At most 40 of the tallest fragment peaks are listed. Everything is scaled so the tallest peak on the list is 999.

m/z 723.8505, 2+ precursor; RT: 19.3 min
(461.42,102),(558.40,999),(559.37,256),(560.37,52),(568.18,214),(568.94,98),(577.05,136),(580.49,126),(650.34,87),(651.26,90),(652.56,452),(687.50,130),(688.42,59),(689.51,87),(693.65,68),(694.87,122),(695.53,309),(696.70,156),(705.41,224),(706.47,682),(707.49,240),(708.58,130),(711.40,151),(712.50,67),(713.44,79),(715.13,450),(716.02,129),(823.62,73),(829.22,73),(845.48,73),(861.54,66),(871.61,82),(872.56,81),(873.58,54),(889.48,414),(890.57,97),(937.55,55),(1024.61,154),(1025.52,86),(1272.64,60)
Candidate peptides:
* FFQSNQHPSAQR | very strong, 99%
Modified residues: none
Chemical formula: C63H91N21O19
Monoisotopic mass: 1445.6800 Da
Error: +4.4 ppm
Protein: Coupling of ubiquitin conjugation to ER degradation protein 1 (CUE1, P38428)
Protein positions: 22-33
Protein's organism: Saccharomyces cerevisiae
Observed mass: 1445.686 Da
Order not shown by the fragments: S9-Q11
What each peak is:
(461.42,102) [y4],(558.40,999) [y5],(559.37,256) [y5 iso1],(560.37,52) [?],(568.18,214) [?],(568.94,98) [?],(577.05,136) [y10^2],(580.49,126) [?],(650.34,87) [y11^2],(651.26,90) [?],(652.56,452) [?],(687.50,130) [?],(688.42,59) [?],(689.51,87) [?],(693.65,68) [?],(694.87,122) [?],(695.53,309) [y6],(696.70,156) [y6 iso1],(705.41,224) [?],(706.47,682) [?],(707.49,240) [?],(708.58,130) [?],(711.40,151) [?],(712.50,67) [?],(713.44,79) [?],(715.13,450) [precursor-18^2],(716.02,129) [?],(823.62,73) [y7],(829.22,73) [?],(845.48,73) [?],(861.54,66) [a7],(871.61,82) [b7-18],(872.56,81) [?],(873.58,54) [?],(889.48,414) [b7],(890.57,97) [b7 iso1],(937.55,55) [y8],(1024.61,154) [y9],(1025.52,86) [y9 iso1],(1272.64,60) [b11]

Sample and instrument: The sample is from Saccharomyces cerevisiae. Experimental condition: run type: fraction series; material: mother cells; time: one synchronized cell cycle from virgin G1 cells; fraction: 22. Proteolytic enzyme: trypsin. The spectra were recorded on LTQ Orbitrap. Fragment masses are of low resolution, good to about 0.5 m/z.